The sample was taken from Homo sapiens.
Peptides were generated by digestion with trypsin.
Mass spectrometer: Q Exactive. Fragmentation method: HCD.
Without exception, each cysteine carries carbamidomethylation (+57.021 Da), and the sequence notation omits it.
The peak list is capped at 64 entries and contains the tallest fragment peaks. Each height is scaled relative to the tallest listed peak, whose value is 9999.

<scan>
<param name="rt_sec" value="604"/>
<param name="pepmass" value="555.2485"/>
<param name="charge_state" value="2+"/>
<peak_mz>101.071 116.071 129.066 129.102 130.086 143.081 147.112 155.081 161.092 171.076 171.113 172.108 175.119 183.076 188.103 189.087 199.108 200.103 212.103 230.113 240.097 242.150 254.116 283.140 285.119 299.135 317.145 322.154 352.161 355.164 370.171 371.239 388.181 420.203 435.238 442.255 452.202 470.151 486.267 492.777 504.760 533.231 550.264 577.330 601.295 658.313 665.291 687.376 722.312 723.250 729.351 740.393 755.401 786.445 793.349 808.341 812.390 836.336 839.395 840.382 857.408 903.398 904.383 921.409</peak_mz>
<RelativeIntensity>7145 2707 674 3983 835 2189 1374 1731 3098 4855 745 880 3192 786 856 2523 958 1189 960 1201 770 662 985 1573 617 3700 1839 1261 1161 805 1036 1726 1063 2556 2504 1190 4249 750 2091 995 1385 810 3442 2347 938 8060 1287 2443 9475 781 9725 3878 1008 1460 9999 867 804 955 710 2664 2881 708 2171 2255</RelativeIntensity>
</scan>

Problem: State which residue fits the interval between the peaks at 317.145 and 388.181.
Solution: Difference 71.036, in line with alanine (A) (residue mass 71.037).

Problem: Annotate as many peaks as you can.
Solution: [(175.12, "y1 +R"), (322.15, "y2 +M[Oxidation]"), (435.24, "y3 +L"), (550.26, "y4 +D"), (665.29, "y5 +D"), (722.31, "y6 +G"), (793.35, "y7 +A"), (921.41, "y8 +Q"), (189.09, "b2 +ST"), (317.15, "b3 +Q"), (388.18, "b4 +A"), (371.24, "y3-64"), (486.27, "y4-64"), (601.30, "y5-64"), (658.31, "y6-64"), (729.35, "y7-64"), (857.41, "y8-64"), (903.40, "y8-18"), (904.38, "y8-17"), (452.20, "y8-18^2+"), (171.08, "b2-18"), (299.14, "b3-18"), (370.17, "b4-18"), (161.09, "a2"), (129.07, "internal AG"), (172.11, "internal QA-28"), (200.10, "internal QA"), (212.10, "internal TQ-18"), (230.11, "internal TQ"), (101.07, "imm. Q")]

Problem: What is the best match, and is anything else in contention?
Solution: STQAGDDLM[Oxidation]R
Probability: 99%

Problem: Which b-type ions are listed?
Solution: b2, b3 and b4.